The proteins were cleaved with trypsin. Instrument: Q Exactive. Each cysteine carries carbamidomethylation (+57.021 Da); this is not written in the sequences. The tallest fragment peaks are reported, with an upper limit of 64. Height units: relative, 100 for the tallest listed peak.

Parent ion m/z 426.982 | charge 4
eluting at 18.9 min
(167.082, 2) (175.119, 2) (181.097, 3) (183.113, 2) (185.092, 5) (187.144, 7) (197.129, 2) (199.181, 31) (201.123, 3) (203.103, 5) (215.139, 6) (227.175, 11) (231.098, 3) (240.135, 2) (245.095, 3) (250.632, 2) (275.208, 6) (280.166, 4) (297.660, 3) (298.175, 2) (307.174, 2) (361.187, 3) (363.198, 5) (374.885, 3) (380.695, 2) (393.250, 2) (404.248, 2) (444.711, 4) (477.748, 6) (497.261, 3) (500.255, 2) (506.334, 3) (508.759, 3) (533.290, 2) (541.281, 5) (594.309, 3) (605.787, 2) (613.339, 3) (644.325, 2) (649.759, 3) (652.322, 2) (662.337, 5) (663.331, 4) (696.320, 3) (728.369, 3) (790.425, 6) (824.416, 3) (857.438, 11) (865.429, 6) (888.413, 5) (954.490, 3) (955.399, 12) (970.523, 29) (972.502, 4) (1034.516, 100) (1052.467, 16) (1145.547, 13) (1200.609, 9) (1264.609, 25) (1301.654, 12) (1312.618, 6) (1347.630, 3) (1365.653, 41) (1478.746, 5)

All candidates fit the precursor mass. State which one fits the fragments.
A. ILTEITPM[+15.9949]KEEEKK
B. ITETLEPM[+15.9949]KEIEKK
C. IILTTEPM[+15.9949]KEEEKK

C: IILTTEPM[+15.9949]KEEEKK.

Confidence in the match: almost certain
What each peak is: 275.208 [y2] | 404.248 [y3] | 533.290 [y4] | 662.337 [y5] | 790.425 [y6] | 1034.516 [y8] | 1264.609 [y10] | 1365.653 [y11] | 1478.746 [y12] | 227.175 [b2] | 1301.654 [b11] | 644.325 [y5-H2O] | 970.523 [y8-CH4SO] | 508.759 [y8-H2O++] | 1145.547 [y9-H2O] | 1200.609 [y10-CH4SO] | 1347.630 [y11-H2O] | 199.181 [a2] | 185.092 [int. TT-H2O] | 187.144 [int. LT-CO] | 197.129 [int. LT-H2O] | 203.103 [int. TT] | 215.139 [int. LT] | 231.098 [int. TE] | 245.095 [int. PM[+15.9949]]